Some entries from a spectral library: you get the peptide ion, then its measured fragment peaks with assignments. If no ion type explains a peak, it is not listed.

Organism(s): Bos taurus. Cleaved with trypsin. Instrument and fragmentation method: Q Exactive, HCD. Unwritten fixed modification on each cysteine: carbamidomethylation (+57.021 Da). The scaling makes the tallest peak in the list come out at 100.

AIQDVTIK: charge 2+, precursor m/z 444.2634
147.11 29 y1
157.13 100 a2
185.13 20 b2
260.20 15 y2
298.14 7 DVT-18 internal
316.15 6 DVT internal
343.20 10 y6-18^2
361.25 13 y3
575.34 21 y5
686.37 33 y6-17
703.40 90 y6
Chance of being right: 99%